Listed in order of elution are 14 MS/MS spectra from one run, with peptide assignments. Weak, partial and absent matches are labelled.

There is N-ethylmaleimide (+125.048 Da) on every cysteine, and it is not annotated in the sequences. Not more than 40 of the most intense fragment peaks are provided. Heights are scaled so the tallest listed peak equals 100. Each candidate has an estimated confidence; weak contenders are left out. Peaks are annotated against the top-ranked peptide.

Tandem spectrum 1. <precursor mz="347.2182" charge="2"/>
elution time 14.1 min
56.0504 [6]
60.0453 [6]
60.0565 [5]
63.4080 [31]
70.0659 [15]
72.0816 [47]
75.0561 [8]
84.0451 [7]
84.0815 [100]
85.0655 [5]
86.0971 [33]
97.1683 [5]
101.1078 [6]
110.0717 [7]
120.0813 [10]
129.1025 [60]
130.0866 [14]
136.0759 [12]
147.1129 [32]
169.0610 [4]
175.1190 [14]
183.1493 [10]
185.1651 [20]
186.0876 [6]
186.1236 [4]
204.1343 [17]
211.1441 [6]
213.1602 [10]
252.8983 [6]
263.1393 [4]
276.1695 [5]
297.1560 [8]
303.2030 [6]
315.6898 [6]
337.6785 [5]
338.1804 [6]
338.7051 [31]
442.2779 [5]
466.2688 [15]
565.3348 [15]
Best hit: no reliable match
Observed mass: 692.422 Da

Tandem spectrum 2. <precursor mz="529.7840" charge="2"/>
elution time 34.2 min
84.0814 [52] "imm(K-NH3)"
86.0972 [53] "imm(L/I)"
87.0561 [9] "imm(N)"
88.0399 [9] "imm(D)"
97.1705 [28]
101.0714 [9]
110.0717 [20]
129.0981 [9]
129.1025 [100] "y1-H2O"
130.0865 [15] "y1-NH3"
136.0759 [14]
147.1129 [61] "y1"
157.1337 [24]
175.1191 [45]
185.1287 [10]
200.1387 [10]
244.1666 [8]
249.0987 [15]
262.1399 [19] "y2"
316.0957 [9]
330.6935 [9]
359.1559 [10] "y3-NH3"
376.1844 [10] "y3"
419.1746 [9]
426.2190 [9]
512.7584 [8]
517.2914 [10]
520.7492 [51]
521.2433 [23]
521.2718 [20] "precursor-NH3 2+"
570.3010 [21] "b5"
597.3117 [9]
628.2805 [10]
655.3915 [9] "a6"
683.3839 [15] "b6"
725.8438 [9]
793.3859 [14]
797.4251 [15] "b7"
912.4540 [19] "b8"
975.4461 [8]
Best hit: ARDLNINDK
Probability correct: 80%
Other possibilities: nothing close
Observed mass: 1057.553 Da

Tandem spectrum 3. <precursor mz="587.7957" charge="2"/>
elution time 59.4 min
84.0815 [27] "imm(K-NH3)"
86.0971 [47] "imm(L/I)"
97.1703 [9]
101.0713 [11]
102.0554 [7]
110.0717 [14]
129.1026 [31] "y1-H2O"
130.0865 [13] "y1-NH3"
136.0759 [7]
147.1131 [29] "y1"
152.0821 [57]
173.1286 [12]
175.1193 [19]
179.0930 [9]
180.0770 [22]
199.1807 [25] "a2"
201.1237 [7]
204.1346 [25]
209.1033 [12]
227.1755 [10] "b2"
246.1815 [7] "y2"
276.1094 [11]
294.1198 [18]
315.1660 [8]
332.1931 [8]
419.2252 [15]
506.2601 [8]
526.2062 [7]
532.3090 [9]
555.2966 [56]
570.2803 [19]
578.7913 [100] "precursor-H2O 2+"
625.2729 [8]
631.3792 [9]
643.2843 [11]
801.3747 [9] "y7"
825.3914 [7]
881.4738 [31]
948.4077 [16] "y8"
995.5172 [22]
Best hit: LLM(ox)DNPNDVK
Probability correct: 40%
Other possibilities: nothing close
Observed mass: 1173.577 Da

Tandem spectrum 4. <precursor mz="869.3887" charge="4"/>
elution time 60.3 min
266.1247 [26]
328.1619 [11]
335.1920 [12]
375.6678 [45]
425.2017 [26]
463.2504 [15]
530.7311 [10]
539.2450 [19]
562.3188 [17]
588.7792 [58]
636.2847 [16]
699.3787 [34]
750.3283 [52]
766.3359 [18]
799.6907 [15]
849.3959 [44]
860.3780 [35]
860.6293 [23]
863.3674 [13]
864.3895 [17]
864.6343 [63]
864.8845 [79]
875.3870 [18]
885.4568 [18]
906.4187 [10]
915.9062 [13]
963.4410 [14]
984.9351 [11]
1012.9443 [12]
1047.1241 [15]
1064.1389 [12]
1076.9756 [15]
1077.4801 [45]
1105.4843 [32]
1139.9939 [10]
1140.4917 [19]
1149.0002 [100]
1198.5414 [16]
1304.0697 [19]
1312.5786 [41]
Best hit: no peptide assigned
Observed mass: 3473.526 Da

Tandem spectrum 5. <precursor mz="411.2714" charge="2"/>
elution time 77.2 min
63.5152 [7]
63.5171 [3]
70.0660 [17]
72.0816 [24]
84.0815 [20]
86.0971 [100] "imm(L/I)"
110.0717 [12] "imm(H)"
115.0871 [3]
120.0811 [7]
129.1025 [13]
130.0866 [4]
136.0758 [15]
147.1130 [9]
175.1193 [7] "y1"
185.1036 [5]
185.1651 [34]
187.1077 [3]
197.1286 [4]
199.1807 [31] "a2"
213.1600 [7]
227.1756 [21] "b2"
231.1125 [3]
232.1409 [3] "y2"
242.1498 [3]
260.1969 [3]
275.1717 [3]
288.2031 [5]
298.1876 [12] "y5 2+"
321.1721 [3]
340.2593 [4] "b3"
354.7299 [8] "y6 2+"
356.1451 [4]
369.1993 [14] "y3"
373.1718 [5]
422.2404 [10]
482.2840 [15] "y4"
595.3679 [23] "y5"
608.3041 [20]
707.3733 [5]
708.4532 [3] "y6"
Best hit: LLLIHGR
Probability correct: 95%
Other possibilities: nothing close
Mods: none
Molecular formula: C38H68N12O8
Intensity explained: 51%
Backbone bonds with an ion: 6 of 6
Observed mass: 820.528 Da

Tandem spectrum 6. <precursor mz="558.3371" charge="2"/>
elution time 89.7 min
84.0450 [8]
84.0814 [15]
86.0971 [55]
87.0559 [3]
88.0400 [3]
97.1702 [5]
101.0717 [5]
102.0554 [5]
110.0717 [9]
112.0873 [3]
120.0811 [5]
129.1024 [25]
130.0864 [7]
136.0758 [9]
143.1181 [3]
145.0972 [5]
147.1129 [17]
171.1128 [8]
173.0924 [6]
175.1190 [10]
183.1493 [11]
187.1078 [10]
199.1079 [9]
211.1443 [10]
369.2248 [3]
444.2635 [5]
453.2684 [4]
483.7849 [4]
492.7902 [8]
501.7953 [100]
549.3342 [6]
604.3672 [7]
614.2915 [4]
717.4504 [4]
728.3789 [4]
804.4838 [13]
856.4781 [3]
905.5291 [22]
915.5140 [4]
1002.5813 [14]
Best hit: none found
Observed mass: 1114.660 Da

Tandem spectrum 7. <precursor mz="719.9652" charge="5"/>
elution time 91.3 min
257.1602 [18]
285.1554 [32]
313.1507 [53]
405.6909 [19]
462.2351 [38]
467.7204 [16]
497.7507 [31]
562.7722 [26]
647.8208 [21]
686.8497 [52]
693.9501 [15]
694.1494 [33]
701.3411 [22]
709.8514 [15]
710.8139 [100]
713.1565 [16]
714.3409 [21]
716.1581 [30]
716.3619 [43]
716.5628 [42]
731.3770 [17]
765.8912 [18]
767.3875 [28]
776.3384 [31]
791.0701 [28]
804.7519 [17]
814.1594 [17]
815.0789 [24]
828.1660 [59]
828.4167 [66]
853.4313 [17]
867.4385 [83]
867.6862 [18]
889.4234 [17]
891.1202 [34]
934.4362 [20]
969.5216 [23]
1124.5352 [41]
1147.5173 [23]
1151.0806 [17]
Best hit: unidentified
Observed mass: 3594.790 Da

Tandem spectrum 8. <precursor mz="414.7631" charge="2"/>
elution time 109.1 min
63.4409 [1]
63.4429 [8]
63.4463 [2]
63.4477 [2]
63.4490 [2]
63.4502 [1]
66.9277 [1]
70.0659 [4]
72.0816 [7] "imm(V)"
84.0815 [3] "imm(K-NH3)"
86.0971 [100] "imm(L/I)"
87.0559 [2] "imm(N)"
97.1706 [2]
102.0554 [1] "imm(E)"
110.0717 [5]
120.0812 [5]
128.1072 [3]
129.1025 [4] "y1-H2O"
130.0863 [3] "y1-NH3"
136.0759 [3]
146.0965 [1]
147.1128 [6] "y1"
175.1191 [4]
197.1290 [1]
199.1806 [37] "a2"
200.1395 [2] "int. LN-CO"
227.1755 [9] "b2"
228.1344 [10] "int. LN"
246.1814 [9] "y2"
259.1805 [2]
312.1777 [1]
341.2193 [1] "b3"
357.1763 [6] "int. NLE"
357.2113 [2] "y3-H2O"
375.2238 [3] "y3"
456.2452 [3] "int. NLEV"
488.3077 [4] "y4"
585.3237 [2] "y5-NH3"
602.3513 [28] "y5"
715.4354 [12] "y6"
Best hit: LLNLEVK
Probability correct: 90%
Other possibilities: nothing close
Mods: none
Molecular formula: C38H69N9O11
Intensity explained: 84%
Backbone bonds with an ion: 6 of 6
From protein: Tubulin-specific chaperone D (Tbcd, Q9VQ78)
Observed mass: 827.512 Da

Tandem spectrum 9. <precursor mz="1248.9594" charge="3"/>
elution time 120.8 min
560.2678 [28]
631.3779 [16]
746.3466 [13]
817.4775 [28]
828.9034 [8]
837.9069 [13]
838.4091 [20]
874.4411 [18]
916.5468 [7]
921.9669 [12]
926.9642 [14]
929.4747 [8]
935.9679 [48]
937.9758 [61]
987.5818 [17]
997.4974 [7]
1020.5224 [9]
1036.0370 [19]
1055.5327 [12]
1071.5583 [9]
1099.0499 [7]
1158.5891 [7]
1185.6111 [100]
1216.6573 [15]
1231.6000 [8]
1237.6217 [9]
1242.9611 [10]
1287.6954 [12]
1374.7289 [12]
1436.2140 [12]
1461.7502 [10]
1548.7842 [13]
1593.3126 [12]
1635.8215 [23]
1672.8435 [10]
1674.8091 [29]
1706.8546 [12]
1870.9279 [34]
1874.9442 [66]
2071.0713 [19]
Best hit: not identified
Observed mass: 3743.856 Da

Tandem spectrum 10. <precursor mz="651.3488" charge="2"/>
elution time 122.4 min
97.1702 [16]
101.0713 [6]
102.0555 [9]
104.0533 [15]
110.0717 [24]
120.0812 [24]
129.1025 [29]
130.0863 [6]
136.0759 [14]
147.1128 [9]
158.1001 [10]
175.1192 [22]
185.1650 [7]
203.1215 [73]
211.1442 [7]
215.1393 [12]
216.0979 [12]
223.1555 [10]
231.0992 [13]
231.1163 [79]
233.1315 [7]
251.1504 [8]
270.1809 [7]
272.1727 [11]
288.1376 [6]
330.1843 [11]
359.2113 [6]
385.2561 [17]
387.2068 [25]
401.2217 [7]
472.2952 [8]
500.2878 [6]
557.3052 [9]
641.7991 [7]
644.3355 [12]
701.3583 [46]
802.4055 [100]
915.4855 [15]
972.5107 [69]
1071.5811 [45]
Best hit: none found
Observed mass: 1300.683 Da

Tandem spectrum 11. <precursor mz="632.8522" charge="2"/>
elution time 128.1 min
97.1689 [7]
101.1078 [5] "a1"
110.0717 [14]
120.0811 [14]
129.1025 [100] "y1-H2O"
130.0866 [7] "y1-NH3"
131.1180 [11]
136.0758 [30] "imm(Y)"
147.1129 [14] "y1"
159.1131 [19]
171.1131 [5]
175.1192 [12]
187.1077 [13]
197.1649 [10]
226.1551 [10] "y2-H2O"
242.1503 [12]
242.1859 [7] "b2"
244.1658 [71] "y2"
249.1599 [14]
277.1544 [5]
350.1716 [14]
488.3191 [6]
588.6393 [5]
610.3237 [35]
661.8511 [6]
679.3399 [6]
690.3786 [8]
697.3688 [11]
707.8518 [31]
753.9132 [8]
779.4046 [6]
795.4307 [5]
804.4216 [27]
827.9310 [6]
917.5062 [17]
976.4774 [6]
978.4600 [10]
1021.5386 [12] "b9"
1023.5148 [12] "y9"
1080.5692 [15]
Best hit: KIGEYYAPVPK
Probability correct: 40%
Other possibilities: KIGEYYAPPVK (5%)
The order of two neighbouring residues is in doubt.
Observed mass: 1263.690 Da

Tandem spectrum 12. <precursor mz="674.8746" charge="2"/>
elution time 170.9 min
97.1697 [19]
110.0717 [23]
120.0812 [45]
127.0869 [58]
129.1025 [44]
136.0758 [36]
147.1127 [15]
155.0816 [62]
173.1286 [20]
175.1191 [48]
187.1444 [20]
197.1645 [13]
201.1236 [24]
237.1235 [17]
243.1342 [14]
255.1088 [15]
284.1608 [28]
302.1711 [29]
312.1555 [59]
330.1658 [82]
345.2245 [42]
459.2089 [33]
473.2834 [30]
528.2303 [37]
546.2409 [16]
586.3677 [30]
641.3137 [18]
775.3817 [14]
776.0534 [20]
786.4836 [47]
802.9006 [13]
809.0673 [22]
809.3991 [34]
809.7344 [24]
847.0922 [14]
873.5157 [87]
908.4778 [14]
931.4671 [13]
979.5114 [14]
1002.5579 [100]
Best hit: no reliable match
Observed mass: 1347.735 Da

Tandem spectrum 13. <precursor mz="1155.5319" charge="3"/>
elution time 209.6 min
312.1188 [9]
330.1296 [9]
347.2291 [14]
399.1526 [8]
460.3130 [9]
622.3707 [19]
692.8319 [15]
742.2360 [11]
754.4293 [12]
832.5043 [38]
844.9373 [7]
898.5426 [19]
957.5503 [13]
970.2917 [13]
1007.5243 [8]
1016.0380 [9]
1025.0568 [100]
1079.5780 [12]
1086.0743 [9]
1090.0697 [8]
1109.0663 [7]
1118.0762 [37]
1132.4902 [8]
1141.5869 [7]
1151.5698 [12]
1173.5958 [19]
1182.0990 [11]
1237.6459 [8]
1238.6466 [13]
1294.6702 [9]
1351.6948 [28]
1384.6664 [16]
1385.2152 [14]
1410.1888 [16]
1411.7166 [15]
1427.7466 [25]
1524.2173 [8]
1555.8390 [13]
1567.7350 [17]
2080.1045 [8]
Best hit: none found
Observed mass: 3463.574 Da

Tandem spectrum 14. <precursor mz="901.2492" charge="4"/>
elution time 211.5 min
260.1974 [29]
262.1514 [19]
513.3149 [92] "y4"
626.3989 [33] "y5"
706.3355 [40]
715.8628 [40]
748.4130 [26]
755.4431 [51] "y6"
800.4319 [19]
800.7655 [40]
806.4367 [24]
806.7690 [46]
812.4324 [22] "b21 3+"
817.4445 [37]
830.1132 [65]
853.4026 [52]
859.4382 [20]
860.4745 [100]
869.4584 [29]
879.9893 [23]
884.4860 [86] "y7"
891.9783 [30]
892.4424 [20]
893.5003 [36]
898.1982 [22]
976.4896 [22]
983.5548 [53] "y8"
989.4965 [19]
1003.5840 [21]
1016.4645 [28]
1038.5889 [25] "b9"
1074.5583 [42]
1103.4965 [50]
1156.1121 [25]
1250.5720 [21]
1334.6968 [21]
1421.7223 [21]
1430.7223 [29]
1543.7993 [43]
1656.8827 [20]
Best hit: TLLQEKPLDTHPFILHYITSSALVEEIPLQR
Probability correct: 90%
Other possibilities: nothing close
Mods: none
Molecular formula: C166H265N41O48
Intensity explained: 25%
Backbone bonds with an ion: 7 of 30
From protein: Alanine--tRNA ligase, mitochondrial (AlaRS-m, Q9VRJ1)
Observed mass: 3600.968 Da

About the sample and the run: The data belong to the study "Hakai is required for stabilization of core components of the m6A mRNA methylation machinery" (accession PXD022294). Species sampled: Drosophila melanogaster. Conditions of this sample: strain: S2R+; material: cells; genotype: control knockdown (lacZ dsRNA). Enzyme used for proteolysis: trypsin. Run on Q Exactive Plus, fragmented with HCD.